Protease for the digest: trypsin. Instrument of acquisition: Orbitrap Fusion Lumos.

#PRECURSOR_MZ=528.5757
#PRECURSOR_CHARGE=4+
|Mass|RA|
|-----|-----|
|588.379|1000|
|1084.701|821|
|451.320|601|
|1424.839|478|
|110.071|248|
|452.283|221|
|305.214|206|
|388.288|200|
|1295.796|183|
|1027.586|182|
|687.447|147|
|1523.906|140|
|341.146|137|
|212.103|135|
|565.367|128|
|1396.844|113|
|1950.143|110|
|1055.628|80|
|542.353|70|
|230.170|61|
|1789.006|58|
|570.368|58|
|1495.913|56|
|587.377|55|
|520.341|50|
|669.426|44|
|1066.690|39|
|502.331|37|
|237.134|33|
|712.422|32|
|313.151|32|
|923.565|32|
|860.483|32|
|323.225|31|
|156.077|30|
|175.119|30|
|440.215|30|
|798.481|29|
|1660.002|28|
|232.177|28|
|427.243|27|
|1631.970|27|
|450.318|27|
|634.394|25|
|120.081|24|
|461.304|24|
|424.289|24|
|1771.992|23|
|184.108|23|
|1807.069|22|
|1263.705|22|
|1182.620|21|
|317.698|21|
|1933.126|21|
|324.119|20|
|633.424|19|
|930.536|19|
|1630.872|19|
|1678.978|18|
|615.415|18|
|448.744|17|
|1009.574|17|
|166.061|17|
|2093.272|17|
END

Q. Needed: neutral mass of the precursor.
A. It comes to 2110.274 Da, via (m/z − 1.00728) × 4.

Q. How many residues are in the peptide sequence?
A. The peptide has 10 residues.

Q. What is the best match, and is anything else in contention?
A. (tmtpro)-FISK(tmtpro)PNEVHK(tmtpro) [high]

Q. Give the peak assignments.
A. Imm-H = 110.071, Imm-F = 120.081, int. PN-CO = 184.108, int. PN = 212.103, int. VH = 237.134, cleaved tag = 305.214, int. PNE = 341.146, a1+ = 424.289, int. PNEV = 440.215, y1+ = 451.320, b1+ = 452.283, int. SK(tmtpro)-H2O = 502.331, int. SK(tmtpro) = 520.341, b2+ = 565.367, y2-H2O+ = 570.368, y2+ = 588.379, int. ISK(tmtpro)-H2O = 615.415, int. ISK(tmtpro) = 633.424, b3-H2O+ = 634.394, y3+ = 687.447, y4-H2O+ = 798.481, y5+ = 930.536, y6-H2O+ = 1009.574, y6+ = 1027.586, b4-H2O+ = 1066.690, b4+ = 1084.701, b6+ = 1295.796, a7+ = 1396.844, b7+ = 1424.839, a8+ = 1495.913, b8+ = 1523.906, y9+ = 1660.002

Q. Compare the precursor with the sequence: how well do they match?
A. The computed m/z is 528.5753; the error is therefore +0.8 ppm.

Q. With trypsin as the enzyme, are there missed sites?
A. Zero.

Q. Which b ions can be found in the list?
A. b1, b2, b4, b6, b7 and b8.